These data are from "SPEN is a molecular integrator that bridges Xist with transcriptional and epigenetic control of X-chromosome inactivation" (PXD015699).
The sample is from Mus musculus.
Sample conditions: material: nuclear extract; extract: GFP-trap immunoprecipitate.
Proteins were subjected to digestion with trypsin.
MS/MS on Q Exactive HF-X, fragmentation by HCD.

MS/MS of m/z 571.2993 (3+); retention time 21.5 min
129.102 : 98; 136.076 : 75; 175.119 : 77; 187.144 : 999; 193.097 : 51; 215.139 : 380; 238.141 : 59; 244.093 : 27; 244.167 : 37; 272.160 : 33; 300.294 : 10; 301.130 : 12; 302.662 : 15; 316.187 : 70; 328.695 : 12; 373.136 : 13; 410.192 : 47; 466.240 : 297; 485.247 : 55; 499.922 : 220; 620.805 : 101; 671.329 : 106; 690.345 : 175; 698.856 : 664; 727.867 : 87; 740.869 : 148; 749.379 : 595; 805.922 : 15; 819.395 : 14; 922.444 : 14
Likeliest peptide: TITPQNAPREESRGR
Match confidence: very high, 99%
Modifications: none; Calculated monoisotopic mass: 1710.8761 Da; Intensity explained: 80%; Bonds covered: 6 of 14; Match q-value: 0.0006; Observed mass: 1710.876 Da; Order taken from the database: P4-E10, S12-G14
Fragment assignments: a2 (187.144), y12 2+ (698.856), y13 2+ (749.379), b2 (215.139), y12 3+ (466.240), y13 3+ (499.922), y12-NH3 2+ (690.345), y1 (175.119), b3 (316.187), y4 2+ (238.141), y8-NH3 2+ (485.247), y5 2+ (302.662), y14 2+ (805.922)